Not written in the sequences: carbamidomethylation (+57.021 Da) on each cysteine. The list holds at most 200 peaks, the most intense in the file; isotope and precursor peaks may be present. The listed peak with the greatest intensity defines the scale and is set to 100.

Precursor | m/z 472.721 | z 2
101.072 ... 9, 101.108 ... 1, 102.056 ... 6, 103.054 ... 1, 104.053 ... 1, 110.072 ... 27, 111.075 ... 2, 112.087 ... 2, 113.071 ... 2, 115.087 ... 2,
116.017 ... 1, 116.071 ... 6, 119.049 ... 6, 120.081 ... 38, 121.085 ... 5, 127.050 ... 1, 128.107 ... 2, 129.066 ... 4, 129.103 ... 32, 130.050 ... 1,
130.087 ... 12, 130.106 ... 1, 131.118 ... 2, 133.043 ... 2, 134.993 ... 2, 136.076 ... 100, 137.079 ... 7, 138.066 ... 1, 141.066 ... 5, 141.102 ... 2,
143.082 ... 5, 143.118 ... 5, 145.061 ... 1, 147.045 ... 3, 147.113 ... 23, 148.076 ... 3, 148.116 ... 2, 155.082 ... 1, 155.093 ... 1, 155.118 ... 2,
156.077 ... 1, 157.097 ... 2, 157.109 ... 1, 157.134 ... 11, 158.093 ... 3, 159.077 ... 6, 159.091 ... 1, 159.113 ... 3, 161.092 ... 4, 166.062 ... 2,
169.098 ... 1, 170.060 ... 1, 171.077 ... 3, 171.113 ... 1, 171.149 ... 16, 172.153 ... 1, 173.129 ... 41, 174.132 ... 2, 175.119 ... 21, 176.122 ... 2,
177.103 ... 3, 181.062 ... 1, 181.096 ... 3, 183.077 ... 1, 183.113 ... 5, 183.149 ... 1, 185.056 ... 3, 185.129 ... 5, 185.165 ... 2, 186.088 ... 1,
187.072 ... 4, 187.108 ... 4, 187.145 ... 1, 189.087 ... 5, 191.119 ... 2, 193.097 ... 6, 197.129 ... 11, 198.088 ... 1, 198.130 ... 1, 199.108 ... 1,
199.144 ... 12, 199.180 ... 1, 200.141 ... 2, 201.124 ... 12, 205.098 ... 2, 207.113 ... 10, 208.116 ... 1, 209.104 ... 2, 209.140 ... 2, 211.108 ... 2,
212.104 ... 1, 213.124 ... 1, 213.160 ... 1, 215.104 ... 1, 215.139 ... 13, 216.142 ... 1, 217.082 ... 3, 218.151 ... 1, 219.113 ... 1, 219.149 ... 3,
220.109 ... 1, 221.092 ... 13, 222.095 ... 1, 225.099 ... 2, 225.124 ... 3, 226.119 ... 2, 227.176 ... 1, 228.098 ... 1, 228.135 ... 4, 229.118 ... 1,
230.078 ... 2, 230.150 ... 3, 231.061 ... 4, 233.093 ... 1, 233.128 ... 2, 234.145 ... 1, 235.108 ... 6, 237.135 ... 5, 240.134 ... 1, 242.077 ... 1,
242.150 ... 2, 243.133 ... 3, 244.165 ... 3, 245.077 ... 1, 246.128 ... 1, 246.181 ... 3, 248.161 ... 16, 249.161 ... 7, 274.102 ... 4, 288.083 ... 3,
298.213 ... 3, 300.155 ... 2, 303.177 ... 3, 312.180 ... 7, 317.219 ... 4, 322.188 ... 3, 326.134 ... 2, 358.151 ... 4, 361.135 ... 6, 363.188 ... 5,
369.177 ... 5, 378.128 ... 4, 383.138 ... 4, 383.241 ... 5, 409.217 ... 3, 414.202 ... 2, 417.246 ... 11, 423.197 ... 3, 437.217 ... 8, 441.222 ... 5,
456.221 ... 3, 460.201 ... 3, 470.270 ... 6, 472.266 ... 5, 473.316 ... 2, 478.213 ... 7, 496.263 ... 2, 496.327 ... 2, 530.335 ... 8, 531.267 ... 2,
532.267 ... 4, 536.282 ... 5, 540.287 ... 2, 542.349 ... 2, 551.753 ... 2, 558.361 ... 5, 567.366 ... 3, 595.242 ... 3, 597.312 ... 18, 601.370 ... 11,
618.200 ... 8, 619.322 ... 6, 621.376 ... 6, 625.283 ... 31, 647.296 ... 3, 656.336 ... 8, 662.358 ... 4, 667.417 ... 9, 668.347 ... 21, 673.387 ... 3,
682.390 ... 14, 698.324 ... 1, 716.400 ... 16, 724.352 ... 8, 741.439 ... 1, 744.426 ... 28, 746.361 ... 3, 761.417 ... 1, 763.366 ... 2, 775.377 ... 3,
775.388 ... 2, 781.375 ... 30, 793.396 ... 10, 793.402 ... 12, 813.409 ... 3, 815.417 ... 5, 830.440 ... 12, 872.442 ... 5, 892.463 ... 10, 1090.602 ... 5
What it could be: {"YGVFDDTK": "near certain, 99%"}
Monoisotopic mass: 943.4287 Da
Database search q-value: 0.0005
Precursor neutral mass: 943.427 Da
Peaks accounted for:
- Imm-Y, 136.076
- Imm-F, 120.081
- y1-H2O, 129.103
- y5, 625.283
- y7, 781.375
- y1, 147.113
- y2, 248.161
- b2, 221.092
- y1-NH3, 130.087
- y6, 724.352
- y4, 478.213
- Imm-Y 13C, 137.079
- a2, 193.097
- y3, 363.188
- Imm-F 13C, 121.085
- int FDD, 378.128
- y4-H2O, 460.201
- y2-H2O, 230.150
- y7-H2O, 763.366
- y1 13C, 148.116
- y1-H2O 13C, 130.106
- Imm-K, 101.108
- b2 13C, 222.095

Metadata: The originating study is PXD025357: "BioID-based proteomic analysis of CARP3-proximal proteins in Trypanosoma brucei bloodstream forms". This one is from Trypanosoma brucei. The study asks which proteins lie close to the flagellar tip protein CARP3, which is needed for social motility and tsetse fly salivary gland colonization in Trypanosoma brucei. Sample conditions: material: cells; time: bloodstream form. The peptides result from digestion with trypsin. What were the spectra measured on? Q Exactive. Fragment peaks have been charge-reduced to 1+ wherever their charge could be determined.